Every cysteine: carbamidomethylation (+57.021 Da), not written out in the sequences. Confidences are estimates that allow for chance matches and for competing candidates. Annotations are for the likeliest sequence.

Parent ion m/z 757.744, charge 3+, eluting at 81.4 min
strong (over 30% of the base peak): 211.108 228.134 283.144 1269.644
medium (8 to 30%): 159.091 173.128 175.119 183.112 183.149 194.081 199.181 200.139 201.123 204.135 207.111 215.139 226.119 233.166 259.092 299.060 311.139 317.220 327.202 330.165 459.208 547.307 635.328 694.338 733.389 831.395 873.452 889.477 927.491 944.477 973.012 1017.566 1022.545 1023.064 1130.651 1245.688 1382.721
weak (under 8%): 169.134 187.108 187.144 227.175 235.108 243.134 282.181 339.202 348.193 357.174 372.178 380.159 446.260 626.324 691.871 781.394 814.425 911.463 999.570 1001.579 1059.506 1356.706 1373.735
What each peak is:
y2: 204.135
y3: 317.220
y4: 446.260
y5: 547.307
y6: 733.389
y8: 889.477
y9: 1017.566
y10: 1130.651
y11: 1245.688
y12: 1373.735
y17^2: 973.012
y18^2: 1022.545
b2: 228.134
b3: 327.202
b12^2: 691.871
y2-NH3: 187.108
y9-H2O: 999.570
y12-NH3: 1356.706
b2-NH3: 211.108
a2: 200.139
int(SL-CO): 173.128
int(SL-H2O): 183.112
int(SL): 201.123
int(LE-CO): 215.139
int(LE): 243.134
int(EE): 259.092
int(SLE): 330.165
int(LQD): 357.174
int(LEE): 372.178
int(SLEE): 459.208
immonium W: 159.091
Putative peptide: VQVSLEELQDLKGVWTELGK
Match confidence: near certain, 99%
Other candidates: none
Molecular formula: C102H167N25O33
Theoretical neutral mass: 2270.2158 Da
Intensity explained: 55%
Protein match: Dynein heavy chain, cytoplasmic (DPMN_093307, A0A9D4R1R3)
Neutral mass: 2270.210 Da
Order taken from the database: V1-Q2, S4-L8, G13-V14, G19-K20

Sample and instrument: Sample: Dreissena polymorpha. Proteins were proteolysed with trypsin. Which instrument? Q Exactive.